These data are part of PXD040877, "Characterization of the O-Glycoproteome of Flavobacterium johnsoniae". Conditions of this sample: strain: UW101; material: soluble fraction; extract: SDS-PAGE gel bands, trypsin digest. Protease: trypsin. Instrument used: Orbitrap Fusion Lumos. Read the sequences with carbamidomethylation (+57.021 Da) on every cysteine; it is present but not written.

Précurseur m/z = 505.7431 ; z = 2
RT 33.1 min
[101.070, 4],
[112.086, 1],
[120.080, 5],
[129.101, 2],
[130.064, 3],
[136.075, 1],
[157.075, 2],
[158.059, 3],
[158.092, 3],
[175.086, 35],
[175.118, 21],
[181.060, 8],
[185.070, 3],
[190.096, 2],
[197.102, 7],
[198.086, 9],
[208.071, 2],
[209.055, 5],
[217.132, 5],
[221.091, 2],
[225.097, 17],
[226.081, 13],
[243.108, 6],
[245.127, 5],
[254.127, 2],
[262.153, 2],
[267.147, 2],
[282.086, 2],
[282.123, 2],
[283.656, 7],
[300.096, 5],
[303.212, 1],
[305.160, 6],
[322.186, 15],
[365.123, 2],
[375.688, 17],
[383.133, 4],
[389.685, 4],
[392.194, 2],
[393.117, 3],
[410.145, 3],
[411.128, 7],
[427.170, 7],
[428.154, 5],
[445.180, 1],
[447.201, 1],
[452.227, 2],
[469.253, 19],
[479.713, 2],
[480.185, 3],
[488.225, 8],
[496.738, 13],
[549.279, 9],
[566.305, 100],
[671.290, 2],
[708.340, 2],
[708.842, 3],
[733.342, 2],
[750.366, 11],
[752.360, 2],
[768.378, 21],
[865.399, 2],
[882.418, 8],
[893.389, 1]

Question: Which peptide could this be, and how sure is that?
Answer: QNW[Oxidation]PFFR
Confidence: high

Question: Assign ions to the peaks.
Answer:
566.305  y_4
768.378  y_5
175.118  y_1
469.253  y_3
225.097  b_2-H2O
322.186  y_2
496.738  precursor-H2O++
226.081  b_2-NH3
549.279  y_4-NH3
882.418  y_6
427.170  b_3-H2O
283.656  y_4++
243.108  b_2
305.160  y_2-NH3
245.127  internal-PF
217.132  internal-PF-CO
120.080  immonium F
428.154  b_3-NH3
101.070  a_1
158.092  y_1-NH3
452.227  y_3-NH3
865.399  y_6-NH3
392.194  internal-PFF
671.290  b_5-H2O
445.180  b_3
447.201  internal-W[Oxidation]PF
112.086  immonium R-NH3

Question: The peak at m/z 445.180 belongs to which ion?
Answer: m/z 445.180 represents b_3, namely the first 3 residues (QNW), charge 1+.

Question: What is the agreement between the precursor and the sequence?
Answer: Calculated m/z 505.7458 implies an error of -5.3 ppm.

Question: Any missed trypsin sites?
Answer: It has none.

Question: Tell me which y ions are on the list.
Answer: y1, y2, y3, y4, y5 and y6.